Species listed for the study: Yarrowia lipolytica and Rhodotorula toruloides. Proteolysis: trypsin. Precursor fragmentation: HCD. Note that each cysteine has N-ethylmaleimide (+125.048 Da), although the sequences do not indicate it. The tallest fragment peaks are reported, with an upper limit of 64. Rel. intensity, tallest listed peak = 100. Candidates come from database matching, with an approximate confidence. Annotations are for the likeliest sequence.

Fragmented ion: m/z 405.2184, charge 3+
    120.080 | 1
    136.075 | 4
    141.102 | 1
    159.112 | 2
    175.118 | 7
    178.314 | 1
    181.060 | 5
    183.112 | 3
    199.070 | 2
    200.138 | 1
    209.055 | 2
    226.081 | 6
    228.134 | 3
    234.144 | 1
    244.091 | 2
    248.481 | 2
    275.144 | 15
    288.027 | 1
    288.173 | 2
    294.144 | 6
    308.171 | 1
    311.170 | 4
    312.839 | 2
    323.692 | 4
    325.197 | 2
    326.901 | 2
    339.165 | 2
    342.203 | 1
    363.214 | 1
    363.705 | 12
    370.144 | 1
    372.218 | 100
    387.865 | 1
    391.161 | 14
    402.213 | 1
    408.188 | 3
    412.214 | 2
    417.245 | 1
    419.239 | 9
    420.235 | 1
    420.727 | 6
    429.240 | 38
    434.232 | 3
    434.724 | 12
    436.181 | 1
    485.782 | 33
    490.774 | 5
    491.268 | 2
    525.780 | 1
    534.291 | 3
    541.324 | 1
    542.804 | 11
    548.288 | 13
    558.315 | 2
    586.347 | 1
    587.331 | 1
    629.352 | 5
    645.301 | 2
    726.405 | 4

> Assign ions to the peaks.
175.118 -> y1, 419.239 -> y3, 288.173 -> y4²⁺, 323.692 -> y5²⁺, 372.218 -> y6²⁺, 429.240 -> y7²⁺, 485.782 -> y8²⁺, 542.804 -> y9²⁺, 244.091 -> b2, 402.213 -> y3-NH3, 558.315 -> y4-NH3, 629.352 -> y5-NH3, 726.405 -> y6-NH3, 363.705 -> y6-NH3²⁺, 420.727 -> y7-NH3²⁺, 534.291 -> y9-NH3²⁺, 226.081 -> b2-H2O, 339.165 -> b3-H2O, 200.138 -> int NL-CO, 228.134 -> int NL, 325.197 -> int PAR, 120.080 -> F immonium

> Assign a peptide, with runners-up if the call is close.
- ENLNPARPFR - 99%

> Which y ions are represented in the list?
y1, y3, y4, y5, y6, y7, y8 and y9.

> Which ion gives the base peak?
The ion at m/z 372.218 is y6²⁺, corresponding to the last 6 residues (PARPFR), charge 2+.

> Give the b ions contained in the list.
b2.

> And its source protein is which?
RHTO0S01e15984g1_1 (RHTO0S_01e15984g, A0A061AF61, Rhodotorula toruloides), residues 464 to 473 (not unique: other genes encoding it, 2).